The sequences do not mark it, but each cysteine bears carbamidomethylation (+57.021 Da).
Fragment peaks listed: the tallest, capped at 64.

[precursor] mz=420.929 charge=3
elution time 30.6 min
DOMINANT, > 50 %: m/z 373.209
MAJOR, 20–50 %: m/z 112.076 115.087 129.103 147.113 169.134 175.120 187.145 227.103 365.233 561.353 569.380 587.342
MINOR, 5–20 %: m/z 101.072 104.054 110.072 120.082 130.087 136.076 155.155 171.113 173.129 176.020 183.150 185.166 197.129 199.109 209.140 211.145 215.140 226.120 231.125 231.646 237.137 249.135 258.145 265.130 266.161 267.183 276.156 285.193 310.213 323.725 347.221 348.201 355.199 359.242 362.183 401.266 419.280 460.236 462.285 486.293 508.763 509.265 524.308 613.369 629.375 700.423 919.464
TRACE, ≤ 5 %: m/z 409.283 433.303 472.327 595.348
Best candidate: KHVPVITLPEK
P(correct): 99%
Modified residues: none
Intensity explained: 42%
Bond coverage: 9 of 10
Protein: Putative superoxide reductase (KsCSTR_48350, Q1PVQ5)
Position in protein: 23-33
Protein's organism: Kuenenia stuttgartiensis
Observed mass: 1259.765 Da
Residues whose order the peaks leave open: K1-H2
Marked peaks: {"imm(H)": 110.072, "y1-H2O": 129.103, "y1-NH3": 130.087, "y1": 147.113, "b4²⁺": 231.646, "b2-NH3": 249.135, "y2-H2O": 258.145, "b2": 266.161, "y2": 276.156, "internal-PVI": 310.213, "b3-H2O": 347.221, "b3-NH3": 348.201, "y3-H2O": 355.199, "b3": 365.233, "y3": 373.209, "internal-VPVI": 409.283, "b4": 462.285, "y4": 486.293, "b5": 561.353, "y5": 587.342, "y6": 700.423}

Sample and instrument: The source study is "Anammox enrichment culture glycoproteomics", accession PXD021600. Species listed for the study: Candidatus Kuenenia stuttgartensis and Candidatus Brocadia sapporoensis. For digestion, trypsin was used. Fragmentation by HCD; spectra measured on Q Exactive.